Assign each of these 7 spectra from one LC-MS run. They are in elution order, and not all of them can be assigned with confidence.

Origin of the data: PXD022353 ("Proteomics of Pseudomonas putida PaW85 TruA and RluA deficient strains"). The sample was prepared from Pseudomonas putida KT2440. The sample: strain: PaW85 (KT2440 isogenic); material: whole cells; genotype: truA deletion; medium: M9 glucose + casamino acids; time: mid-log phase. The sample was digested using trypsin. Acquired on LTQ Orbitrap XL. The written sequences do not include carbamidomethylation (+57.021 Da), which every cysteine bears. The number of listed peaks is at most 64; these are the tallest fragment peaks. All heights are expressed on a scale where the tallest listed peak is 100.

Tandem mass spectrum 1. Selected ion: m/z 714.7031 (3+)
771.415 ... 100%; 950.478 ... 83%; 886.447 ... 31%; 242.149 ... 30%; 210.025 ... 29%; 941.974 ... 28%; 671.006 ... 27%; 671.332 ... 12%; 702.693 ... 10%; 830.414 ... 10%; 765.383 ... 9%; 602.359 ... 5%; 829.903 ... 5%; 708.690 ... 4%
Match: LQQLEQRKDELEEQQAR at M+1 [0.90]
Marked peaks:
242.149	b2
708.690	p-NH3 3+
765.383	y12 2+
829.903	y13 2+
886.447	y14 2+
950.478	y15 2+

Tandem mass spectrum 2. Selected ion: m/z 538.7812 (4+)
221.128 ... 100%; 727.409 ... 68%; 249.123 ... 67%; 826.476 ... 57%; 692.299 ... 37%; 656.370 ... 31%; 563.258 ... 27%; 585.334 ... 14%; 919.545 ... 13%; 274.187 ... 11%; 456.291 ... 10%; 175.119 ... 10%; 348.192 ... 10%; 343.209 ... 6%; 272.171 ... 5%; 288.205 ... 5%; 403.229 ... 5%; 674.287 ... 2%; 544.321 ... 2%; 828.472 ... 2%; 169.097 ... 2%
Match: VKGVIHWVPAEGSVECEVR at M+1 [0.50]; or VKGVIHWVPADASVECEVR at M+1 [0.40]
The evidence is split between these peptides.
Marked peaks (best match):
175.119	y1
274.187	y2
403.229	y3
544.321	b10 2+
563.258	y4
674.287	y5-H2O
692.299	y5
919.545	b8

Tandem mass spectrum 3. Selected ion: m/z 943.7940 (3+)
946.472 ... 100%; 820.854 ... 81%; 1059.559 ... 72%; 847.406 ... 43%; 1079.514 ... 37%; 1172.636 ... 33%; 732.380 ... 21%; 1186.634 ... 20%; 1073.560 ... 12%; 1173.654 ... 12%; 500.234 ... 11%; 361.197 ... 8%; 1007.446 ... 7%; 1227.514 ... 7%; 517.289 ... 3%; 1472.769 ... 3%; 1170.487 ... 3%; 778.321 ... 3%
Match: SPSEVDYTQYGIENALIVDNTGVWR at M+3 [0.98]
Marked peaks:
361.197	y2
500.234	b5
517.289	y4
732.380	y6
778.321	b7
847.406	y7
946.472	y8
1007.446	b9
1059.559	y9
1170.487	b10
1172.636	y10
1227.514	b11

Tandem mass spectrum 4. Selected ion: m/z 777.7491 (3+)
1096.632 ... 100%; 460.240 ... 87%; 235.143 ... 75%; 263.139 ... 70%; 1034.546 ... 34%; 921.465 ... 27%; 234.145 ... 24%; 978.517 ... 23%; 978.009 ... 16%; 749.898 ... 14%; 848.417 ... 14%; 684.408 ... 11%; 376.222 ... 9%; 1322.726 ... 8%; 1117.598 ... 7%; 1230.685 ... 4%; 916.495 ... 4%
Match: VYLIDEVHMLSTHSFNALLK at M+1 [0.90]
Marked peaks:
235.143	a2
263.139	b2
376.222	b3
749.898	y13 2+
921.465	y16 2+
978.009	y17 2+
978.517	y17 2+ isotope
1034.546	y18 2+
1117.598	y10
1230.685	y11

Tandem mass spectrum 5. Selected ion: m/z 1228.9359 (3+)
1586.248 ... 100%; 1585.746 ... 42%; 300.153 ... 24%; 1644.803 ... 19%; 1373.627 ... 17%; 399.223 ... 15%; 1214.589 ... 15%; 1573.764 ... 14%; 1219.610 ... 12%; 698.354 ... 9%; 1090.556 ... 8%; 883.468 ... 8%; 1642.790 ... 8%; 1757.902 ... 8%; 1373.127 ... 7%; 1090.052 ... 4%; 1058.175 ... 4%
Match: AEVVLPTGGIWMPDSGDAALWQQVCQLRNEGQR at M+3 [0.55]
Marked peaks:
300.153	b3
399.223	b4
1214.589	y21 2+
1373.127	y23 2+
1373.627	y23 2+ isotope
1585.746	y28 2+
1586.248	y28 2+ isotope

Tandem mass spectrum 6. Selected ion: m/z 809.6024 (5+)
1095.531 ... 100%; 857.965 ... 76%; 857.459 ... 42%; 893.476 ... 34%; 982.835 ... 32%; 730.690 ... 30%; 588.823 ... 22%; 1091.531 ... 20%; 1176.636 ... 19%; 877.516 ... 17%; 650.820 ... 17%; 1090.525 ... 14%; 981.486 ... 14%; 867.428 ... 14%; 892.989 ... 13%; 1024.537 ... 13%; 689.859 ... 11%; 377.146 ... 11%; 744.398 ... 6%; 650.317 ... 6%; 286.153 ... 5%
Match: VSLVHIVEPMAMAFGGDVPMDLSQLQQQQFDQAKER at M+1 [0.60]
Marked peaks:
286.153	y2-H2O
377.146	internal FGGD
588.823	b11 2+
689.859	b13 2+
730.690	y18 3+
867.428	y14 2+
877.516	b8
981.486	y16 2+
1095.531	y18 2+
1176.636	b11

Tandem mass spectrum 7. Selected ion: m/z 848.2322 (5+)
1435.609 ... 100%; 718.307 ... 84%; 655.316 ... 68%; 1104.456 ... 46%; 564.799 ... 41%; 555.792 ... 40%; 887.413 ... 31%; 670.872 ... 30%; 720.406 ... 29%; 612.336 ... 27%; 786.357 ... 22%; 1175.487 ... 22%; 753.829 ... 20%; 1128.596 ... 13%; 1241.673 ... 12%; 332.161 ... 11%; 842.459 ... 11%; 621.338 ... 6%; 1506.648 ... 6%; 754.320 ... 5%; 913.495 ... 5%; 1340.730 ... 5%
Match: KLEETGALANTIVVVASASESAALQFLAP(ox)YAGCTMGEFFR at M+1 [0.90]
Marked peaks:
555.792	b11-H2O 2+
564.799	b11 2+
612.336	b12-H2O 2+
621.338	b12 2+
655.316	y5
670.872	b13 2+
720.406	b14 2+
786.357	y6
842.459	b8
887.413	y7
913.495	b9
1104.456	y9
1128.596	b11
1175.487	y10
1241.673	b12
1340.730	b13